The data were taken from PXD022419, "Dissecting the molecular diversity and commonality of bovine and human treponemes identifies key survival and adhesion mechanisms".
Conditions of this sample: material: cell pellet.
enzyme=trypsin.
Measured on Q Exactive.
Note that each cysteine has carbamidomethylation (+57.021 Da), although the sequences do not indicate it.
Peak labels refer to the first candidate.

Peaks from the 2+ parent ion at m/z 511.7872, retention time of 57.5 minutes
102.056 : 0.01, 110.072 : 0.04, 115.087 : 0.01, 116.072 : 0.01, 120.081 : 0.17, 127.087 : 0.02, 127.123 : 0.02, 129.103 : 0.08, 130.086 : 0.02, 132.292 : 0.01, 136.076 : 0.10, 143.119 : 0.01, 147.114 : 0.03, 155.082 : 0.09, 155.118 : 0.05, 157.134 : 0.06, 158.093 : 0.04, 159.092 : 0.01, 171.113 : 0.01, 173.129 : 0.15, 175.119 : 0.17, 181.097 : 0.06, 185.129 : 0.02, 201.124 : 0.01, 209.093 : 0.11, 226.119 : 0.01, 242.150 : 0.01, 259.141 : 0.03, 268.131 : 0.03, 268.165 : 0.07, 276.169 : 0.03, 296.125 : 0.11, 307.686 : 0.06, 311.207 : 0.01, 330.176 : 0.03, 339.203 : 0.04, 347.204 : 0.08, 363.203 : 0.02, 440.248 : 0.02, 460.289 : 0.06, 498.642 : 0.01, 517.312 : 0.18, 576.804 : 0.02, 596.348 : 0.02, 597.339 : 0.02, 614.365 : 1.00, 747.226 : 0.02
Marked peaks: 175.119 is y1 +R, 276.169 is y2 +T, 347.204 is y3 +A, 460.289 is y4 +L, 517.312 is y5 +G, 614.365 is y6 +P, 307.686 is y6++, 209.093 is b2 +[-17.0265]-QP, 296.125 is b3 +S, 158.093 is y1-NH3, 259.141 is y2-NH3, 330.176 is y3-NH3, 596.348 is y6-H2O, 597.339 is y6-NH3, 181.097 is a2, 268.131 is a3, 127.087 is PG-CO internal, 143.119 is GL-CO internal, 155.082 is PG internal, 157.134 is LA-CO internal, 171.113 is GL internal, 173.129 is SL-CO internal, 185.129 is LA internal, 201.124 is SL internal, 242.150 is GLA internal, 268.165 is LPG internal, 339.203 is PGLA internal, 440.248 is PGLAT internal
What it could be:
1. [-17.0265]-QPSLPGLATR	high
Modifications: cyclisation to pyroglutamate on the N-terminus
Elemental formula: C45H75N13O14
Error: +4.1 ppm
Explained intensity: 79%
Backbone bonds with an ion: 8 of 9
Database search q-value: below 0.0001
Precursor neutral mass: 1021.560 Da
Order taken from the database: Q1-P2